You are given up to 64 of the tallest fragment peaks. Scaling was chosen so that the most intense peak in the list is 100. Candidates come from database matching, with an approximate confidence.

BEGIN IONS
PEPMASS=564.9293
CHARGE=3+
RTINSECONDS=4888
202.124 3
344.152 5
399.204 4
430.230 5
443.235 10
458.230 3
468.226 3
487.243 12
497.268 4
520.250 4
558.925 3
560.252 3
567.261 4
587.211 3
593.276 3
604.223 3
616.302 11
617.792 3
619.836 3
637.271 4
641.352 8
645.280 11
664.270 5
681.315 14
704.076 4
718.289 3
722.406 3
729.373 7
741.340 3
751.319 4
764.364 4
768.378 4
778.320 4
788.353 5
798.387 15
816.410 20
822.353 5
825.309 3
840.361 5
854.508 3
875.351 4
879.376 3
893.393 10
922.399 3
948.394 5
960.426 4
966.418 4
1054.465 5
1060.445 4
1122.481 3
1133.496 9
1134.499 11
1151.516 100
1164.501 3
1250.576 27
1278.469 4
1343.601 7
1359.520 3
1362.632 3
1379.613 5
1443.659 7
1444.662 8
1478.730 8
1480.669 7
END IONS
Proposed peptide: VDVEVPDVSLEGPEGK, carrying an aluminium ion in place of three protons (+23.958 Da) at an undetermined site
Confidence: 0.90
Species: Homo sapiens | Neutral mass: 1691.766 Da
Labelled peaks: {"y11": 1151.516, "y12": 1250.576, "y8": 816.410, "y8-H2O": 798.387, "y13-H2O²⁺": 681.315, "y5": 487.243, "y11-NH3": 1134.499, "y6": 616.302, "y11-H2O": 1133.496, "y7": 729.373, "y13": 1379.613, "y4": 430.230, "y10": 1054.465, "y15-H2O²⁺": 788.353, "y11-H2O²⁺": 567.261, "b7": 778.320, "prec-H2O³⁺": 558.925}

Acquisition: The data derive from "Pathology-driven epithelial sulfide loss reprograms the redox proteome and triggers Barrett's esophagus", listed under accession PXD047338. In terms of species, the sample is from Homo sapiens. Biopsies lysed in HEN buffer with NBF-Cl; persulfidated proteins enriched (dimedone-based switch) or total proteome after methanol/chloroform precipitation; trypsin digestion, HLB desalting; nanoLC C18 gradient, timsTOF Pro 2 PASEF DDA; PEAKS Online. Experimental condition: material: esophageal biopsy. Enzyme used for proteolysis: trypsin. The mass spectrometer was timsTOF Pro 2.